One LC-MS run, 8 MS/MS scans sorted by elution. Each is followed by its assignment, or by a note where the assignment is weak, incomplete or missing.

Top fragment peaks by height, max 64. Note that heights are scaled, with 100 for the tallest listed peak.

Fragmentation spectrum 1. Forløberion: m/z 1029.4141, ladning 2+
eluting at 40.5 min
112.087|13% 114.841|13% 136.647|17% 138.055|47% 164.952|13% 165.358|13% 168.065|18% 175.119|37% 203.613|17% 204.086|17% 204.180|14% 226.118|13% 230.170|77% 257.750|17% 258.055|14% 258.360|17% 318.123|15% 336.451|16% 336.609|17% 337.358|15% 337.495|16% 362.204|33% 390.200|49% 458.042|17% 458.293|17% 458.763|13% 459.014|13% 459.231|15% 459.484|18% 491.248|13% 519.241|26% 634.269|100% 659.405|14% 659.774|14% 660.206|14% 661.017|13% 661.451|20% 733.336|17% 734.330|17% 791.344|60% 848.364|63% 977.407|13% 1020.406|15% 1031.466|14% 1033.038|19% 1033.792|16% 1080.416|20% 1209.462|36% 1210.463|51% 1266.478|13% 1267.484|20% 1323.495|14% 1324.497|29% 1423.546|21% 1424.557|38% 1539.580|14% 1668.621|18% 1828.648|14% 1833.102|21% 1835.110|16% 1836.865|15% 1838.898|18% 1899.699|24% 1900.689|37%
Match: [+229.1629]-C[+57.0215]EDVDEC[+57.0215]EGPQSSC[+57.0215]R with an M+1 precursor - confident
Formula: C75[13C]4H126N23[15N]O34S3 | Bond coverage: 9 of 14 | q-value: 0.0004 | Protein match: Latent-transforming growth factor beta-binding protein 2 (Ltbp2, O08999) | Protein's organism: Mus musculus | Neutral mass: 2056.814 Da (M+1 peak)
Identified fragments:
m/z 634.269: b3
m/z 230.170: intact tag
m/z 848.364: b5
m/z 791.344: y7
m/z 1210.463: y10 isotope
m/z 390.200: b1
m/z 1424.557: y12 isotope
m/z 175.119: y1
m/z 1209.462: y10
m/z 362.204: a1
m/z 1324.497: y11
m/z 519.241: b2
m/z 1423.546: y12
m/z 1080.416: y9
m/z 1267.484: b8 isotope
m/z 733.336: b4
m/z 734.330: y6
m/z 318.123: y2-NH3
m/z 1020.406: prec-NH3^2
m/z 1323.495: b9
m/z 977.407: b6
m/z 491.248: a2
m/z 112.087: R-NH3 immonium
m/z 1266.478: b8

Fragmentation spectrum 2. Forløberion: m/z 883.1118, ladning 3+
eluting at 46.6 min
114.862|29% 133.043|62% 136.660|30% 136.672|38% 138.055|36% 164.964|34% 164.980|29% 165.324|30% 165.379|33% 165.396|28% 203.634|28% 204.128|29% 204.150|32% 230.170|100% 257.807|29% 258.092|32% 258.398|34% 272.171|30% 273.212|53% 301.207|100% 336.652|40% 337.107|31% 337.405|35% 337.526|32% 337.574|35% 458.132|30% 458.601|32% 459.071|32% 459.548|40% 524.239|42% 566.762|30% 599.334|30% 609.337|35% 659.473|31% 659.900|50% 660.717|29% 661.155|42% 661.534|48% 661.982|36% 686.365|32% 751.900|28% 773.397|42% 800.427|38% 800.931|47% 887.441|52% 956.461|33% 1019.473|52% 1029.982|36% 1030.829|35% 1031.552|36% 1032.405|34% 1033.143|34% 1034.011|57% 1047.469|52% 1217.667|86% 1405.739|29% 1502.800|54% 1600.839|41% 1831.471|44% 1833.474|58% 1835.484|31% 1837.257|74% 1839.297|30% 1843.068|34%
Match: [+229.1629]-APNSSSNC[+57.0215]PPSTPTSESSK[+229.1629]PR with an M+1 precursor - confident
Formula: C103[13C]8H182N30[15N]2O40S | Bond coverage: 10 of 20 | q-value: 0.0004 | Protein match: AF4/FMR2 family member 4 (Aff4, Q9ESC8) | Protein's organism: Mus musculus | Neutral mass: 2646.314 Da (M+1 peak)
Identified fragments:
m/z 301.207: b1
m/z 230.170: intact tag
m/z 1217.667: y9
m/z 133.043: C(cam) immonium
m/z 1502.800: y12
m/z 273.212: a1
m/z 1047.469: b8
m/z 1019.473: a8
m/z 887.441: b7
m/z 800.931: y13^2 isotope
m/z 773.397: b6
m/z 800.427: y13^2
m/z 609.337: y9^2
m/z 686.365: b5
m/z 272.171: y2
m/z 599.334: b4
m/z 1405.739: y11
m/z 751.900: y12^2

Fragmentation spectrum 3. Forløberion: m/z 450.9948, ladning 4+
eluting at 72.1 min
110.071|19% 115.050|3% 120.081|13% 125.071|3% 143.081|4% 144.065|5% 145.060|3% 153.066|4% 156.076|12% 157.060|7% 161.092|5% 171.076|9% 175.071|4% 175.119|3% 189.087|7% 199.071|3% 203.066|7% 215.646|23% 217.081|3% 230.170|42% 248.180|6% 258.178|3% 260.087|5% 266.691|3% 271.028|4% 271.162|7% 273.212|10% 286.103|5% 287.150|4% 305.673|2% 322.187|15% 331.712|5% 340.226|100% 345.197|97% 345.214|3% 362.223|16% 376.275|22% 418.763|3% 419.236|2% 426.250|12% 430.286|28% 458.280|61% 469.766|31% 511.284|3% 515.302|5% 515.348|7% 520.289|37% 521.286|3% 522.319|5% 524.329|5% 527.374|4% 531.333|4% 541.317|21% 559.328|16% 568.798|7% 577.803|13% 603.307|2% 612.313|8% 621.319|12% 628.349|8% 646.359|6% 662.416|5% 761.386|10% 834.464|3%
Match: [+229.1629]-DITSDTSGDFRK[+229.1629] with an M+1 precursor - confident
Formula: C71[13C]8H128N18[15N]2O27 | Bond coverage: 10 of 11 | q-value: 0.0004 | Protein match: Annexin A1 (Anxa1, P10107) | Protein's organism: Mus musculus | Neutral mass: 1799.950 Da (M+1 peak)
Identified fragments:
m/z 340.226: y3^2
m/z 345.197: b1
m/z 458.280: b2
m/z 230.170: intact tag
m/z 520.289: y7^2
m/z 469.766: y6^2
m/z 430.286: a2
m/z 376.275: y1
m/z 541.317: b3-H2O
m/z 559.328: b3
m/z 577.803: y8^2
m/z 120.081: F immonium
m/z 426.250: y5^2
m/z 621.319: y9^2
m/z 761.386: b5
m/z 171.076: internal-TS-H2O
m/z 612.313: y9-H2O^2
m/z 628.349: b4-H2O
m/z 189.087: internal-TS
m/z 203.066: internal-SD
m/z 515.348: y2-NH3
m/z 568.798: y8-H2O^2
m/z 646.359: b4
m/z 161.092: internal-TS-CO
m/z 331.712: y3-NH3^2
m/z 662.416: y3-NH3
m/z 260.087: internal-SGD
m/z 175.071: internal-SD-CO
m/z 531.333: a3
m/z 145.060: internal-SG
m/z 511.284: y7-H2O^2
m/z 834.464: y5-NH3
m/z 199.071: internal-DT-H2O
m/z 258.178: y2-NH3^2
m/z 217.081: internal-DT
m/z 266.691: y2^2

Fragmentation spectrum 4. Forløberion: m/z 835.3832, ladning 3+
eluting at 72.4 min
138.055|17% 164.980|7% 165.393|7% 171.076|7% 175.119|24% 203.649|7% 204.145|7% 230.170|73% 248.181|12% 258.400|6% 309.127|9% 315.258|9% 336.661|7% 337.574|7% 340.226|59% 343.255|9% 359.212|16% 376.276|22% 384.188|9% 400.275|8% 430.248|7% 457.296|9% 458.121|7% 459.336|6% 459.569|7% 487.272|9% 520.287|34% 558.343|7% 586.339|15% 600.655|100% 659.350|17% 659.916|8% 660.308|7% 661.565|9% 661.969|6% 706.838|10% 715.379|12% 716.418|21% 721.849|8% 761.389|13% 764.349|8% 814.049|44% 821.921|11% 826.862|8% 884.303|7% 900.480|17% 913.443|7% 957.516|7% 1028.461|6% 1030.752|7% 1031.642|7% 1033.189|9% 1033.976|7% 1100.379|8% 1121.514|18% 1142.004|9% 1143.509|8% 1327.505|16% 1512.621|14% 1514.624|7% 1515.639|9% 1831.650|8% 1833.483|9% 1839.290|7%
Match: [+229.1629]-EAGVEM[+15.9949]DDEEDLSTPNEK[+229.1629] and a sodium ion in place of a proton (+21.982 Da), position not fixed by the fragments - possible
Neutral mass: 2503.128 Da
Identified fragments:
m/z 230.170: intact tag
m/z 814.049: prec-CH4SO^3
m/z 376.276: y1
m/z 716.418: y4
m/z 359.212: b1
m/z 586.339: b4
m/z 715.379: b5
m/z 706.838: y10^2
m/z 487.272: b3
m/z 764.349: y11^2
m/z 913.443: b7-CH4SO
m/z 430.248: b2
m/z 558.343: a4

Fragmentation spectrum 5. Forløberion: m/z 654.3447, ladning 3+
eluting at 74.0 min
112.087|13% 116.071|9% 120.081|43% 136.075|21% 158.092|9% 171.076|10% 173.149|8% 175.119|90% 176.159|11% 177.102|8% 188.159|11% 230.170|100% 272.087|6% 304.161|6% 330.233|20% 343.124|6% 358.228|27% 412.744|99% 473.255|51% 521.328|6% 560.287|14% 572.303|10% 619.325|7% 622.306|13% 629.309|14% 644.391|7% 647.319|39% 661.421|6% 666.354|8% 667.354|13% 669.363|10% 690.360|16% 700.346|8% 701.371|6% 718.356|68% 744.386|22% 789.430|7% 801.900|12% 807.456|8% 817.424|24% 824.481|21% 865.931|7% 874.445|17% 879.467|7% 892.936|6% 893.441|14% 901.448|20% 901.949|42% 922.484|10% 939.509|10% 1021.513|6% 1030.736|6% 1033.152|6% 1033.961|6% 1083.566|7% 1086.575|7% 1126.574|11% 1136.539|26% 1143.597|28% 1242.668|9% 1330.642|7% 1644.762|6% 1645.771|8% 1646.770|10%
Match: [+229.1629]-QDSSAVGFDYK[+229.1629]ER with an M+1 precursor - confident
Formula: C80[13C]8H136N20[15N]2O28 | Bond coverage: 12 of 12 | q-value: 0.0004 | Protein match: Src substrate cortactin (Cttn, Q60598) | Protein's organism: Mus musculus | Neutral mass: 1960.012 Da (M+1 peak)
Identified fragments:
m/z 230.170: intact tag
m/z 412.744: y4^2
m/z 175.119: y1
m/z 718.356: b5
m/z 473.255: b2
m/z 120.081: F immonium
m/z 647.319: b4
m/z 1143.597: y7
m/z 358.228: b1
m/z 1136.539: b9
m/z 817.424: b6
m/z 744.386: y11^2
m/z 136.075: Y immonium
m/z 824.481: y4
m/z 330.233: a1
m/z 874.445: b7
m/z 690.360: a5
m/z 560.287: b3
m/z 629.309: b4-H2O
m/z 112.087: R-NH3 immonium
m/z 801.900: y12^2
m/z 1126.574: y7-NH3
m/z 572.303: y7^2
m/z 922.484: y5-NH3
m/z 939.509: y5
m/z 1242.668: y8
m/z 158.092: y1-NH3
m/z 700.346: b5-H2O
m/z 807.456: y4-NH3
m/z 619.325: a4
m/z 789.430: a6
m/z 1086.575: y6
m/z 644.391: y3-NH3
m/z 521.328: internal-YK[+229.1629]
m/z 304.161: y2
m/z 1021.513: b8
m/z 661.421: y3

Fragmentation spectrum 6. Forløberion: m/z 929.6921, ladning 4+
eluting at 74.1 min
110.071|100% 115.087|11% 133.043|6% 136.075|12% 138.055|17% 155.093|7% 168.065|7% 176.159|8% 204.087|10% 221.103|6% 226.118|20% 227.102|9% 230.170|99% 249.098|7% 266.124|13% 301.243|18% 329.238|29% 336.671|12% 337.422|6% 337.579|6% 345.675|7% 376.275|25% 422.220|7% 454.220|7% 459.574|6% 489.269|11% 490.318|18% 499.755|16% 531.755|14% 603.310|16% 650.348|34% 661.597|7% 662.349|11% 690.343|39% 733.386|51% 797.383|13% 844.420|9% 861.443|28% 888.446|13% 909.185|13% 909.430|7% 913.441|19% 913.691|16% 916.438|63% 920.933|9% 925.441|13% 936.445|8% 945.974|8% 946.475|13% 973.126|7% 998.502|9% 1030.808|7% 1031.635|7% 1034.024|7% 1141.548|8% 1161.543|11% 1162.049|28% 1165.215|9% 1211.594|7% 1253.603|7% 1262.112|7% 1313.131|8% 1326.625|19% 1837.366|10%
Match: [+229.1629]-VC[+57.0215]NSPEPQYGGK[+229.1629]DC[+57.0215]VGDVTEHQM[+15.9949]C[+57.0215]NK[+229.1629] with an M+3 precursor - confident
Formula: C145[13C]12H249N40[15N]3O52S4 | Bond coverage: 14 of 25 | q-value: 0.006 | Protein match: Thrombospondin-2 (Thbs2, Q03350) | Protein's organism: Mus musculus | Neutral mass: 3714.739 Da (M+3 peak)
Identified fragments:
m/z 110.071: H immonium
m/z 230.170: intact tag
m/z 916.438: b6
m/z 733.386: y4-CH4SO
m/z 690.343: b4
m/z 650.348: y3
m/z 329.238: b1
m/z 861.443: y5-CH4SO
m/z 1162.049: b17^2 isotope
m/z 376.275: y1
m/z 226.118: internal-PQ
m/z 490.318: y2
m/z 301.243: a1
m/z 499.755: y6-CH4SO^2
m/z 603.310: b3
m/z 531.755: y6^2
m/z 266.124: internal-HQ
m/z 925.441: y5
m/z 946.475: b13^2 isotope
m/z 888.446: a6
m/z 797.383: y4
m/z 136.075: Y immonium
m/z 662.349: a4
m/z 1161.543: b17^2
m/z 489.269: b2
m/z 227.102: internal-PE
m/z 998.502: y6-CH4SO
m/z 945.974: b13^2
m/z 1141.548: b8
m/z 133.043: C(cam) immonium

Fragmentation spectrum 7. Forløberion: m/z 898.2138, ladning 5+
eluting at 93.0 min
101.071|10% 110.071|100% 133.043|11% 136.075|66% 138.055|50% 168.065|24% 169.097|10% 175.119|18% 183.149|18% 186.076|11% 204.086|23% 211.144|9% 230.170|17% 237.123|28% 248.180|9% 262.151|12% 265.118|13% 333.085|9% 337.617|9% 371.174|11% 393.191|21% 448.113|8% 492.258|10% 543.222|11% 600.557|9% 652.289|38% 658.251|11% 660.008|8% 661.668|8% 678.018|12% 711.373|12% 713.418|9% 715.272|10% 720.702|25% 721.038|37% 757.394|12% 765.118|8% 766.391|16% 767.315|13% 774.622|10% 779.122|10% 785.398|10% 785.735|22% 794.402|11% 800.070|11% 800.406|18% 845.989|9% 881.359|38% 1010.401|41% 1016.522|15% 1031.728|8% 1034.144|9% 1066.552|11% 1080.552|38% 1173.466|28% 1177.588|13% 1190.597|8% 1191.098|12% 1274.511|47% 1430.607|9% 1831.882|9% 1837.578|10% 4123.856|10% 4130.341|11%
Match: [+229.1629]-TRHPEMLLRPENC[+57.0215]PAQHTPIC[+57.0215]GDDGVTYENDC[+57.0215]VMSR with an M+2 precursor - probable
Formula: C182[13C]4H295N56[15N]O62S5 | Bond coverage: 15 of 35 | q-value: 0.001 | Protein match: Agrin (Agrn, A2ASQ1) | Protein's organism: Mus musculus | Neutral mass: 4486.033 Da (M+2 peak)
Identified fragments:
m/z 110.071: H immonium
m/z 136.075: Y immonium
m/z 1274.511: y10
m/z 1010.401: y8
m/z 881.359: y7
m/z 1080.552: b16^2
m/z 652.289: y5
m/z 721.038: b16^3 isotope
m/z 1173.466: y9
m/z 237.123: internal-TY-CO
m/z 720.702: b16^3
m/z 393.191: y3
m/z 183.149: internal-PI-CO
m/z 175.119: y1
m/z 800.406: b18^3 isotope
m/z 230.170: intact tag
m/z 766.391: b17^3
m/z 1016.522: b15^2
m/z 265.118: internal-TY
m/z 767.315: y6
m/z 1191.098: b18-NH3^2
m/z 262.151: y2
m/z 678.018: b15^3
m/z 133.043: C(cam) immonium
m/z 371.174: internal-PIC[+57.0215]
m/z 658.251: internal-PIC[+57.0215]GDD
m/z 800.070: b18^3
m/z 543.222: internal-PIC[+57.0215]GD
m/z 169.097: internal-PA
m/z 101.071: Q immonium
m/z 492.258: y4
m/z 1430.607: y12
m/z 211.144: internal-PI
m/z 333.085: internal-C[+57.0215]GD
m/z 448.113: internal-C[+57.0215]GDD
m/z 1190.597: b18-H2O^2

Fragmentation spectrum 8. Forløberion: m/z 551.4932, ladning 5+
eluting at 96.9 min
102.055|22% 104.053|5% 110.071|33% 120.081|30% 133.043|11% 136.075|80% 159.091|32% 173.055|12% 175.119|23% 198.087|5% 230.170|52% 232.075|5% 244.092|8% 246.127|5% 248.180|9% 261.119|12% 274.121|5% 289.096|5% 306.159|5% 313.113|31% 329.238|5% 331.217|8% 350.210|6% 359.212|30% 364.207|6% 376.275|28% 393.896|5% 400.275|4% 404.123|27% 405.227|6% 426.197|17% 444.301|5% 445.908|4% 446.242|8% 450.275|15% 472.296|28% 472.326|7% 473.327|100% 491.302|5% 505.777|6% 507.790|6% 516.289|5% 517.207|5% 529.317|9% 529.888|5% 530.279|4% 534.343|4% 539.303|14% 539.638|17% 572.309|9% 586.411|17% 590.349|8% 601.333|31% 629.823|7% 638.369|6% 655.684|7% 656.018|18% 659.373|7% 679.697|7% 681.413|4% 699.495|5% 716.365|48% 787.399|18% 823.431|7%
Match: [+229.1629]-ELEDAYWK[+229.1629]DEDK[+229.1629]HVMR with an M+2 precursor - confident
Formula: C114[13C]12H194N27[15N]3O36S | Bond coverage: 13 of 15 | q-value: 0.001 | Protein match: Coiled-coil domain-containing protein 124 (Ccdc124, Q9D8X2) | Protein's organism: Mus musculus | Neutral mass: 2752.430 Da (M+2 peak)
Identified fragments:
m/z 136.075: Y immonium
m/z 230.170: intact tag
m/z 716.365: b4
m/z 110.071: H immonium
m/z 159.091: W immonium
m/z 601.333: b3
m/z 359.212: b1
m/z 472.296: b2
m/z 175.119: y1
m/z 102.055: E immonium
m/z 787.399: b5
m/z 656.018: y11^3 isotope
m/z 539.638: y9^3 isotope
m/z 450.275: y5^2
m/z 539.303: y9^3
m/z 572.309: y7^2
m/z 331.217: a1
m/z 659.373: internal-WK[+229.1629]D
m/z 629.823: y8^2
m/z 655.684: y11^3
m/z 405.227: y3
m/z 507.790: y6^2
m/z 104.053: M immonium
m/z 306.159: y2
m/z 444.301: a2

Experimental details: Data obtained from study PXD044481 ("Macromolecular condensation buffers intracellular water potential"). Sample: Mus musculus. Conditions of this sample: material: primary lung fibroblasts; tmt channels: control, hypoosmotic, hyperosmotic, low temperature, high temperature (duplicates) mixed in one run. The digesting enzyme was trypsin. Precursors were fragmented using HCD; instrument: Q Exactive.